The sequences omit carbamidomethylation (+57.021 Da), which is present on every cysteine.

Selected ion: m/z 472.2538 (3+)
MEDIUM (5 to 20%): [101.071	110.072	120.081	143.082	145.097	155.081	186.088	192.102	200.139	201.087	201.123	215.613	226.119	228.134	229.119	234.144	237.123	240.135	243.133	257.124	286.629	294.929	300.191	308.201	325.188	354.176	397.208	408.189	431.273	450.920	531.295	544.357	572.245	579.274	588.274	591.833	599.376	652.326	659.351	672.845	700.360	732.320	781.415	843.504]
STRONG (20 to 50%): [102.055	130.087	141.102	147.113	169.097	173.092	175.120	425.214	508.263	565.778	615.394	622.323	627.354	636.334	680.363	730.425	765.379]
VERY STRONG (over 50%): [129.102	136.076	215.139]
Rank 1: PAGQAM[+15.9949]LDALQRK, firm
Monoisotopic mass: 1413.7398 Da; Backbone bonds with an ion: 11 of 12; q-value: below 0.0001; Source protein: Adenylate kinase (adenylate, D7FV44); Residues: 2-14; Order not shown by the fragments: Q11-R12
Annotation:
mz,ion
101.071,Q immonium
129.102,y1-H2O
130.087,y1-NH3
141.102,a2
147.113,y1
169.097,b2
226.119,b3
257.124,AGQ internal
308.201,y5++
354.176,b4
408.189,b5-NH3
425.214,b5
431.273,y3
450.920,parent-CH4SO+++
531.295,y9++
544.357,y4
572.245,b6
615.394,y5
627.354,y12-CH4SO++
659.351,y12++
730.425,y6
843.504,y7

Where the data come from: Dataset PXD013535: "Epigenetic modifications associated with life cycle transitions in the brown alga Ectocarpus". Species: Ectocarpus siliculosus. Conditions of this sample: strain: Ec32; material: histones from isolated nuclei; extract: acid-extracted histones, SDS-PAGE gel band, protease digest. The peptides come from proteins digested with trypsin. Fragmentation was carried out by HCD, with Q Exactive HF-X as the instrument.